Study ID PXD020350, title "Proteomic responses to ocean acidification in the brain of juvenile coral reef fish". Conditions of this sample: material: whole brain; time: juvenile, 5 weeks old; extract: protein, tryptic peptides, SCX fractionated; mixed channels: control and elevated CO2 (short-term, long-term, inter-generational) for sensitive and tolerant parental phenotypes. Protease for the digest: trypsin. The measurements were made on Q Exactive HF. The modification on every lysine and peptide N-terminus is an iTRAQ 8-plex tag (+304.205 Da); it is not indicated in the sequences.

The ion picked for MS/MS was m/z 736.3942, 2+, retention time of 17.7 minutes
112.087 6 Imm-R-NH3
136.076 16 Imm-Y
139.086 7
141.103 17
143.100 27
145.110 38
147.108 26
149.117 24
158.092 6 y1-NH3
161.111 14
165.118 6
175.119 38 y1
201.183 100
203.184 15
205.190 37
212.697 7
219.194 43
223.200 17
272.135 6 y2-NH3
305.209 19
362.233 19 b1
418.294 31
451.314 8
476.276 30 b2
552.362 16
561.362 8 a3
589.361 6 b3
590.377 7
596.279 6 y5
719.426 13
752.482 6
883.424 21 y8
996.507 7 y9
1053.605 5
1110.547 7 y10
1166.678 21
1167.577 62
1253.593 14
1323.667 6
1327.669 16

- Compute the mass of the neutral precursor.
  By the relation M = (m/z − 1.00728) × 2, M is 1470.774 Da.

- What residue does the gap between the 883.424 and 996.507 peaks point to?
  The residue mass of leucine or isoleucine (L/I) is 113.084, which matches the gap of 113.083.

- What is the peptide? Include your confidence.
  {"GNISSLGSYNR": "99%"}
Probably co-isolated: LTAETVTK [z=2] - 451.314 = y1; 552.362 = y2; 590.377 = b3; 719.426 = b4; 752.482 = y4; 1053.605 = y7